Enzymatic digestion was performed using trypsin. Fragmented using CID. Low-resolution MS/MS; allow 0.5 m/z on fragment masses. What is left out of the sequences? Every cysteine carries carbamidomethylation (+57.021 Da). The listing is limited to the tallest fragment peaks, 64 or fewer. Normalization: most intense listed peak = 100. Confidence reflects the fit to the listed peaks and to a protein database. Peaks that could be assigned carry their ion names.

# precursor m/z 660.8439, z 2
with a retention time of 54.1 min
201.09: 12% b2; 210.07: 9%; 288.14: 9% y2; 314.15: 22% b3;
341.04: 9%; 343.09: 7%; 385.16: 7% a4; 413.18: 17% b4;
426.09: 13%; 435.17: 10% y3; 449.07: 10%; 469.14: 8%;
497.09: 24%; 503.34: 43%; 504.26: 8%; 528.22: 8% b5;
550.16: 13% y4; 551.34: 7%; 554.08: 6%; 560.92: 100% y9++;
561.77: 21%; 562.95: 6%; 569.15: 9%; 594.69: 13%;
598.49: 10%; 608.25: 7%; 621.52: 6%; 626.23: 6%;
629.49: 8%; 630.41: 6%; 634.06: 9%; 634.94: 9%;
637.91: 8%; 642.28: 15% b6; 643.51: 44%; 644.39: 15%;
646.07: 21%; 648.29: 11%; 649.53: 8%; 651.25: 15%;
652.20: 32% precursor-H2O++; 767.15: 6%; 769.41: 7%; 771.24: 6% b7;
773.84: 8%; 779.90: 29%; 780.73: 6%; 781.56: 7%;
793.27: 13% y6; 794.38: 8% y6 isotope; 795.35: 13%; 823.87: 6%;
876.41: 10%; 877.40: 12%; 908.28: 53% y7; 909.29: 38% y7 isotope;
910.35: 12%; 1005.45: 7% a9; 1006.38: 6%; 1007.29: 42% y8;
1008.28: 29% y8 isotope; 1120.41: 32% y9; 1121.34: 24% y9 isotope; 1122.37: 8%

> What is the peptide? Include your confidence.
TVLVDNEDFLR
ID confidence: 99%

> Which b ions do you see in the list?
b2, b3, b4, b5, b6 and b7.

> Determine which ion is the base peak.
mz=560.92; ion=y9++; description=the last 9 residues (LVDNEDFLR), charge 2+

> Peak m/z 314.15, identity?
The peak at m/z 314.15 is b3: the first 3 residues (TVL), charge 1+.